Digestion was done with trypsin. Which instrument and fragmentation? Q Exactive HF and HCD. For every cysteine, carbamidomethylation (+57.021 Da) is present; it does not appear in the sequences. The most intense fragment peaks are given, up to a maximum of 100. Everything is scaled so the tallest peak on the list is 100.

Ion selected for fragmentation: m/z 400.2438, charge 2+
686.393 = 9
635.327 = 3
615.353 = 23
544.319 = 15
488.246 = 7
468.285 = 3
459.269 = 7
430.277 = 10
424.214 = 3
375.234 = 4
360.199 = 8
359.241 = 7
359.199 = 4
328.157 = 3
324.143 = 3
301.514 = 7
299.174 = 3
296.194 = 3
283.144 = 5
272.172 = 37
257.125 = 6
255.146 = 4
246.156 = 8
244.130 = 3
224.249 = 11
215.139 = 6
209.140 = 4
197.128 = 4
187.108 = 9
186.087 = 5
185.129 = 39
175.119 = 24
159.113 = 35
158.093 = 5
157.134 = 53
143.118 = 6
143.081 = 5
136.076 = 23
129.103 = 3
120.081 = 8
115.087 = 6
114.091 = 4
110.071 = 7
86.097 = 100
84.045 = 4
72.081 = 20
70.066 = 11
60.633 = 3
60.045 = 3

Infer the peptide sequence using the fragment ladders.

Charge 2+ and m/z 400.2438 put the neutral mass of the precursor at 798.473 Da.

The y-ion series, read from the C-terminus, with a start of 19.018 (water plus a proton):
y1 175.119: +156.101 = R
y2 246.156: +71.037 = A
y3 359.241: +113.085 = L/I
y4 430.277: +71.036 = A
y5 544.319: +114.042 = N
y6 615.353: +71.034 = A
y7 686.393: +71.040 = A
From the end of the y ladder to the whole peptide (MH+): 113.09 = L/I

The peptide comes out as LAANAIAR, calculated mass 798.471 Da. The ladders do not distinguish L from I.

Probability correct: 0.99
Interpreted peaks:
  86.097 immonium L/I
  157.134 a_2
  185.129 b_2
  175.119 y_1
  615.353 y_6
  544.319 y_5
  430.277 y_4
  686.393 y_7
  246.156 y_2
  359.241 y_3
  115.087 AA-28 internal
  257.125 AAN internal
  158.093 y_1-17
  186.087 AN internal
  143.081 AA internal
  424.214 b_5-17